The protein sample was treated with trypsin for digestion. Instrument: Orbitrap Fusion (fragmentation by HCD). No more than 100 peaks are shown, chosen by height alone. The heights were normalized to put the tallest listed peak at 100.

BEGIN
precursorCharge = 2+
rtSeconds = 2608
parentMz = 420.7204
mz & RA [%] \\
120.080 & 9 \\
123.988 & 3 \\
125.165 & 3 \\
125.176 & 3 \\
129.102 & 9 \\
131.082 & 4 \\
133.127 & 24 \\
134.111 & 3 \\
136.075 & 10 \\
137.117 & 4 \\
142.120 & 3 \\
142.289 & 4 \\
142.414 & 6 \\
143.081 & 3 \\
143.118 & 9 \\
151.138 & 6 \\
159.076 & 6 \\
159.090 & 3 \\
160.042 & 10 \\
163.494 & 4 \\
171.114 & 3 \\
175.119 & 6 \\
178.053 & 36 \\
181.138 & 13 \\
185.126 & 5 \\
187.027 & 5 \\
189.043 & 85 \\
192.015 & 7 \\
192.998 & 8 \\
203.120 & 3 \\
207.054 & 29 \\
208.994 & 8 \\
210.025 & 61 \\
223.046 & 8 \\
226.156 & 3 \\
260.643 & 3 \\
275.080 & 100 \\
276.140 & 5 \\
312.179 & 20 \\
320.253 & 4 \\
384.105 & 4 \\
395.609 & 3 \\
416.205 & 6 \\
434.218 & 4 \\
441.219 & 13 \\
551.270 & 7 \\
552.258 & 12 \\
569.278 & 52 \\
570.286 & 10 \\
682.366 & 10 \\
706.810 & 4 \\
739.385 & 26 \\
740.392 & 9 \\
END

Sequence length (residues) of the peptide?
Number of residues: 7.

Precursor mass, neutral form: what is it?
Multiplying (m/z − 1.00728) by 2 gives a neutral mass of 839.426 Da.

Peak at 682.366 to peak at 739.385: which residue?
The gap amounts to 57.019; the matching residue is glycine (G) at residue mass 57.021.

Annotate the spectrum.
181.138 = y1 +R[Label:13C(6)], 312.179 = y2 +M, 441.219 = y3 +E, 569.278 = y4 +Q, 682.366 = y5 +I, 739.385 = y6 +G, 159.076 = b2 +TG, 551.270 = y4-H2O, 552.258 = y4-NH3, 276.140 = y4-H2O(2+), 131.082 = a2, 570.286 = y4 iso1, 740.392 = y6 iso1

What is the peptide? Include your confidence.
TGIQEMR[Label:13C(6)], 99%

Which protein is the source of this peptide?
Splicing factor 3B subunit 2 (SF3B2, Q13435), residues 531 to 537.

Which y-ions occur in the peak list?
y1, y2, y3, y4, y5 and y6.

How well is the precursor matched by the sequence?
Calculated m/z: 420.7206; error: -0.5 ppm.